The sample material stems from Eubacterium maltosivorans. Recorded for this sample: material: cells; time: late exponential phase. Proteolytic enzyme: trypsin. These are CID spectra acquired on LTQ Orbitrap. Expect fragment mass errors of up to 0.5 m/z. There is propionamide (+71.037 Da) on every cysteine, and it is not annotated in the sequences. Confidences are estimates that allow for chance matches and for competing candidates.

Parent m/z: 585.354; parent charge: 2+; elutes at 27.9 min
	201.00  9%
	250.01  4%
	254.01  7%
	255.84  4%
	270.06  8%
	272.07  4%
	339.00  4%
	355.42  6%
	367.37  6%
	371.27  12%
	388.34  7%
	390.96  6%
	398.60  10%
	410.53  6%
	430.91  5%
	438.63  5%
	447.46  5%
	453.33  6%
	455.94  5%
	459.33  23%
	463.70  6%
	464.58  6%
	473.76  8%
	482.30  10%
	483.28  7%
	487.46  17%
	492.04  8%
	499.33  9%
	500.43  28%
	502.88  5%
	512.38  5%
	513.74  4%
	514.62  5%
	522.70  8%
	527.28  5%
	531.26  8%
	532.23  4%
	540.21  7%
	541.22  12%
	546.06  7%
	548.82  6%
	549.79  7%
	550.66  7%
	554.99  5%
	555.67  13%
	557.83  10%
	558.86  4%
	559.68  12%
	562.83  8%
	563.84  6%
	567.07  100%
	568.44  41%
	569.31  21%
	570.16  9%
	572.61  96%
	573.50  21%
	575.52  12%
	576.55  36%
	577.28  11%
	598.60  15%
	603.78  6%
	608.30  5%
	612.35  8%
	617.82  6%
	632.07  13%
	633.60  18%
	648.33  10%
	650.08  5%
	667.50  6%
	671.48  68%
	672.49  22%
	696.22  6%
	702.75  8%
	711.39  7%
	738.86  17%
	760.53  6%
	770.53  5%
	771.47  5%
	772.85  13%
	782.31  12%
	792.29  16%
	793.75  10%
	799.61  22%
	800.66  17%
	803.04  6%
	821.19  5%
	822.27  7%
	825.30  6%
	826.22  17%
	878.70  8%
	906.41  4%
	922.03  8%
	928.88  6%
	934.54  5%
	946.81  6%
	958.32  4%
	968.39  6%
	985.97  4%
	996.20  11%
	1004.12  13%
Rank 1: AVAEKVIANVR - 0.99
PTMs: none
Formula: C51H92N16O15
Share of listed intensity explained: 30%
Backbone bonds with an ion: 6 of 10
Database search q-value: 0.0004
Protein match: phosphoenolpyruvate--glycerone phosphotransferase (CPZ25_007840, A0A4P9C8Z4)
Residues: 175-185
Protein's organism: Eubacterium maltosivorans
Peak labels: b4 at 371.27; y3 at 388.34; y4 at 459.33; b5-NH3 at 482.30; b5 at 499.33; y9++ at 500.43; y5 at 572.61; y5 isotope at 573.50; prec-H2O++ at 576.55; y6 at 671.48; y6 isotope at 672.49; y7 at 799.61